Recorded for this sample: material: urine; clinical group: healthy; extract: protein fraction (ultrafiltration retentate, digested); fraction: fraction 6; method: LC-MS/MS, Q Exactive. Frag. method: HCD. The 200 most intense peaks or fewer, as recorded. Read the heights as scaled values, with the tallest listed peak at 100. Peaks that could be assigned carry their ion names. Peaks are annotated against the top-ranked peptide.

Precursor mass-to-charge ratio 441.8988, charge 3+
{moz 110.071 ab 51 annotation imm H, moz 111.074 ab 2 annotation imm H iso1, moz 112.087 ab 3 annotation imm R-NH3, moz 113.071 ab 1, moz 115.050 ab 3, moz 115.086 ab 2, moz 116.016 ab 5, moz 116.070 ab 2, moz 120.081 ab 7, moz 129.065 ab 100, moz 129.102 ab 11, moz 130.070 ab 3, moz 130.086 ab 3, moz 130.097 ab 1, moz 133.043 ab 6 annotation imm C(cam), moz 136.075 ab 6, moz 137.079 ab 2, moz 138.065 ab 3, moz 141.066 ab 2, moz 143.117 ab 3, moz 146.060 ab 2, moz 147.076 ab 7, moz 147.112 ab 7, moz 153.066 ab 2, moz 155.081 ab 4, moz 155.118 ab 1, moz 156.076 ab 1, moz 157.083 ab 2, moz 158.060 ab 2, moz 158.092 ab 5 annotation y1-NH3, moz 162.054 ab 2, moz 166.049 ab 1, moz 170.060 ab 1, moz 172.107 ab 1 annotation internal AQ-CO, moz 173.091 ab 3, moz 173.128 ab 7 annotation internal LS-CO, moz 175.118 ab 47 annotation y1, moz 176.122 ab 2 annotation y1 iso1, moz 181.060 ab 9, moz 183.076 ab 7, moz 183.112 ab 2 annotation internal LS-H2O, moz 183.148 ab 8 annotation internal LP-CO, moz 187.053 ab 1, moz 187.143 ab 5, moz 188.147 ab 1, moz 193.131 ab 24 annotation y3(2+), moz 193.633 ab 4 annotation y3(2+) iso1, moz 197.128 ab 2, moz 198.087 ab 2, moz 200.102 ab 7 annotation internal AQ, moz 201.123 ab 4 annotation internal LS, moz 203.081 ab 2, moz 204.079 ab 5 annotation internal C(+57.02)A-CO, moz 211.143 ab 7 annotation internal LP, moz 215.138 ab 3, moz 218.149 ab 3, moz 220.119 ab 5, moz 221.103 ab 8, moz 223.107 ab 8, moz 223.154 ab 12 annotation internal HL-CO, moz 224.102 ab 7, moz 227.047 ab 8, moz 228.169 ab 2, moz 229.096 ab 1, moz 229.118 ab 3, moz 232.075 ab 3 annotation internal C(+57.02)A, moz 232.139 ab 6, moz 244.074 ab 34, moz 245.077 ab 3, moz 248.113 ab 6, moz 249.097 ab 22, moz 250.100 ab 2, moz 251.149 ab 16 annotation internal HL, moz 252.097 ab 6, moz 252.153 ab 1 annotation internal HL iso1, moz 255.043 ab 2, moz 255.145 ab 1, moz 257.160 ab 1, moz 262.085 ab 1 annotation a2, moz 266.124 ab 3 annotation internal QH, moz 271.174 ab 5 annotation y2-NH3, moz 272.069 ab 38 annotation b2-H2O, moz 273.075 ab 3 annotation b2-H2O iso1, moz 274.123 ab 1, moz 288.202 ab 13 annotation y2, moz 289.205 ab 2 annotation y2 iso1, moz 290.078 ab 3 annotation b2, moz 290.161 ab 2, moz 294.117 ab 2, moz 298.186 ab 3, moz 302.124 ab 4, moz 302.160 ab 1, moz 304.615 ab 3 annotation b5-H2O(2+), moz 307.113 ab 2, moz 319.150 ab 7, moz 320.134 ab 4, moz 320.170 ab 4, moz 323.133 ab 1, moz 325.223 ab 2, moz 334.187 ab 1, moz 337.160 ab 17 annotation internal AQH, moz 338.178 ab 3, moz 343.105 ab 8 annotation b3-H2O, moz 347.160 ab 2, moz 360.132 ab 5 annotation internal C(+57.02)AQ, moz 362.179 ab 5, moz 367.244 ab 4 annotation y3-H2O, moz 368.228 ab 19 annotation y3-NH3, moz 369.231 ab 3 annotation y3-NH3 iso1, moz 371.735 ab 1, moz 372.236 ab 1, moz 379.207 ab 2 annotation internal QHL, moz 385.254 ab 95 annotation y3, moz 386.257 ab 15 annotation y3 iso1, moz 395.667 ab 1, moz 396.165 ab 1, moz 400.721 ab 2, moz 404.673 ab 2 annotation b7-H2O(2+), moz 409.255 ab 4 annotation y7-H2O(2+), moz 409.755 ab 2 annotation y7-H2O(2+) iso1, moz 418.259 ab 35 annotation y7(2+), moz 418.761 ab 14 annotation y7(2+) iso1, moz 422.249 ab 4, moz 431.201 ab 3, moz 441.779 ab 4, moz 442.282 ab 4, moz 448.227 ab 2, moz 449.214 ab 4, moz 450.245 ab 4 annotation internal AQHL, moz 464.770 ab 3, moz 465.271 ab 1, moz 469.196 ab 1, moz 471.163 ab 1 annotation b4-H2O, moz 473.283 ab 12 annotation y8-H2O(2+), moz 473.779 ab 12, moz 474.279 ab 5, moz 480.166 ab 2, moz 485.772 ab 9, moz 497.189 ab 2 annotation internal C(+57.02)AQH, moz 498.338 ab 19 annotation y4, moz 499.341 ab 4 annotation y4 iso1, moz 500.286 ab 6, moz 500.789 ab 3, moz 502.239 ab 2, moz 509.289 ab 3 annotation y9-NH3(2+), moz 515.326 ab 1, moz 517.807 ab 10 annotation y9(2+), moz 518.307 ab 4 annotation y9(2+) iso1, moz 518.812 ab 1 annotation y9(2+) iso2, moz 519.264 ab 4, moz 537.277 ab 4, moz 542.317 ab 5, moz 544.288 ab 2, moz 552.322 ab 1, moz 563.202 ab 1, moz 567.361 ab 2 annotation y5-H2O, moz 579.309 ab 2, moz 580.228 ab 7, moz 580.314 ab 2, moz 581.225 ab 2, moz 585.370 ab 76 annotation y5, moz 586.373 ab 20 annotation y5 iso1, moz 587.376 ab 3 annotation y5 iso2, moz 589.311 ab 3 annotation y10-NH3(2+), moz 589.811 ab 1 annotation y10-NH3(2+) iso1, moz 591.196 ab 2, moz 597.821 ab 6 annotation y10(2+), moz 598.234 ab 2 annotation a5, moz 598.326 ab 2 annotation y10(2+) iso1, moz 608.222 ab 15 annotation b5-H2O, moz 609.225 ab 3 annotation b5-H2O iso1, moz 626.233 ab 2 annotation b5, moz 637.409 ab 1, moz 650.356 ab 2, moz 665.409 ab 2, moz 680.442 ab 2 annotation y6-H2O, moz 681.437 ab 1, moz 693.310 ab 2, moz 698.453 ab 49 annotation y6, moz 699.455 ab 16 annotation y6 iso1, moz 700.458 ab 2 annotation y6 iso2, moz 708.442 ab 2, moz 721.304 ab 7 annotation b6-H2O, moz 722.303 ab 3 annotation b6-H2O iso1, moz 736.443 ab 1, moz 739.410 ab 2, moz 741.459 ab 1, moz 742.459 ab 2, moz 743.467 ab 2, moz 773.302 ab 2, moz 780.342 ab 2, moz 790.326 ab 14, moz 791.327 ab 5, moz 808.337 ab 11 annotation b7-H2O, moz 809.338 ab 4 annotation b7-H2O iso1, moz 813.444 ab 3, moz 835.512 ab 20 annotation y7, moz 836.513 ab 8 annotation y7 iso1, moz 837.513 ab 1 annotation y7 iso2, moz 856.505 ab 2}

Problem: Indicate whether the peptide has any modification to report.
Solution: Yep: carbamidomethylation on C2.

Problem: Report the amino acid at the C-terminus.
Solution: That is arginine (R).

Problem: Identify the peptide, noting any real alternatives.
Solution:
* EC(+57.02)AQHLSLPLR (confidence 0.99)

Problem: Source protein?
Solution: Peptidoglycan recognition protein 1 (PGLYRP1, O75594), residues 45 to 55.

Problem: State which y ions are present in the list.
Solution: y1, y2, y3, y4, y5, y6, y7, y9 and y10.